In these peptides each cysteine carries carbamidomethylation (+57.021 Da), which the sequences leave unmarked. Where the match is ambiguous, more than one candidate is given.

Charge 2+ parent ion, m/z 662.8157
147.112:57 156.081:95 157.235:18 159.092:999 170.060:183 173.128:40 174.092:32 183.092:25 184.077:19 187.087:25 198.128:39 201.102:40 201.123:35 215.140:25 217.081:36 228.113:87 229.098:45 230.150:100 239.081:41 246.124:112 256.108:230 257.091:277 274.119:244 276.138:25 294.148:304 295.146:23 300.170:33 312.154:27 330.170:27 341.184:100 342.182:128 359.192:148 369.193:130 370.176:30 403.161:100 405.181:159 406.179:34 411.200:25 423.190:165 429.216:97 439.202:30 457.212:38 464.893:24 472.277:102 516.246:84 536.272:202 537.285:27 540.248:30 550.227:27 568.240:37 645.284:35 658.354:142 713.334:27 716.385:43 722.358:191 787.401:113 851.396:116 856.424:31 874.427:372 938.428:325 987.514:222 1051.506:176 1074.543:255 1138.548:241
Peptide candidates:
#1 WSLSEWLEM[Oxidation]K: 99%
Modified residues: oxidation on M9 | Matched intensity: 77% | Backbone bonds with an ion: 9 of 9 | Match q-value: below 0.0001 | Species: Bdellovibrio bacteriovorus | Measured neutral mass: 1323.617 Da | Residues the ladder does not order: none
Ion assignments:
* 147.112 = y(1)
* 159.092 = W immonium
* 173.128 = SL-CO internal
* 201.123 = SL internal
* 217.081 = SE internal
* 230.150 = y(2)-CH4SO
* 246.124 = a(2)
* 256.108 = b(2)-H2O
* 274.119 = b(2)
* 276.138 = y(2)-H2O
* 294.148 = y(2)
* 300.170 = WL internal
* 359.192 = y(3)-CH4SO
* 369.193 = b(3)-H2O
* 403.161 = SEW internal
* 405.181 = y(3)-H2O
* 411.200 = EWL-H2O internal
* 423.190 = y(3)
* 429.216 = EWL internal
* 472.277 = y(4)-CH4SO
* 516.246 = LSEW internal
* 536.272 = y(4)
* 658.354 = y(5)-CH4SO
* 722.358 = y(5)
* 787.401 = y(6)-CH4SO
* 851.396 = y(6)
* 874.427 = y(7)-CH4SO
* 938.428 = y(7)
* 987.514 = y(8)-CH4SO
* 1051.506 = y(8)
* 1074.543 = y(9)-CH4SO
* 1138.548 = y(9)

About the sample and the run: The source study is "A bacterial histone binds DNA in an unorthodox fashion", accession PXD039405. Conditions of this sample: organism: Bdellovibrio bacteriovorus; material: cells; extract: whole cell extract; method: Q Exactive, HCD, 120 min gradient. The protease here was trypsin. These are HCD spectra.